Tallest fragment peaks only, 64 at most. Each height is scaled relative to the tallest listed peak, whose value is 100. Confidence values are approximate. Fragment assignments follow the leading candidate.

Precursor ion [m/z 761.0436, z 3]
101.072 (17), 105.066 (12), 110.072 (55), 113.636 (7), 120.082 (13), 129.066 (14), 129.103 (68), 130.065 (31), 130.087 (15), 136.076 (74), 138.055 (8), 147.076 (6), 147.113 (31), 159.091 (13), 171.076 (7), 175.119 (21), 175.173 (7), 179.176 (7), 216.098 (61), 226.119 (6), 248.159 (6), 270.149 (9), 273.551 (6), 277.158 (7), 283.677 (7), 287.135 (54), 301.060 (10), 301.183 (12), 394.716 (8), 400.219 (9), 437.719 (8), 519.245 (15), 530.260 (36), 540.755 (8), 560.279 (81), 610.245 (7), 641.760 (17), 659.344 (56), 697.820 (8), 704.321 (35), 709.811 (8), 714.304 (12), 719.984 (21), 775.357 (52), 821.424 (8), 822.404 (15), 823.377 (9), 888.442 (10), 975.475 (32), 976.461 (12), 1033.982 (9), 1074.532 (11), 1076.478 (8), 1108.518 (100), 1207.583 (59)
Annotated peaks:
| m/z | ion |
|---|---|
| 147.113 | y1 +K |
| 530.260 | y5 |
| 704.321 | y7 +SS |
| 775.357 | y8 +A |
| 888.442 | y9 +I |
| 975.475 | y10 +S |
| 216.098 | b2 +SQ |
| 287.135 | b3 +A |
| 400.219 | b4 +L |
| 519.245 | b9++ |
| 1108.518 | b10 +A |
| 1207.583 | b11 +V |
| 129.103 | y1-H2O |
| 130.087 | y1-NH3 |
| 101.072 | Imm-Q |
| 110.072 | Imm-H |
| 136.076 | Imm-Y |
Assignment: SQALYAHEHAVVSIASSPDGNK, 99%
Mods: none | Formula: C98H153N29O34 | Monoisotopic mass: 2280.1135 Da | Precursor error: -2.0 ppm | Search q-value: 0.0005 | Protein match: IFT80/172/WDR35 TPR domain-containing protein (Tb10.70.6920, Q38CC3) | Species: Trypanosoma brucei | Precursor neutral mass: 2280.109 Da | Residues whose order the peaks leave open: S1-Q2, Y5-H9, P18-N21

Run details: The sample was obtained from Trypanosoma brucei. The sample: material: cells; time: bloodstream form. Protein digestion was performed with trypsin. These spectra were measured on Q Exactive. Peaks come from MaxQuant's processed lists, in which most multiply charged fragments are given as 1+.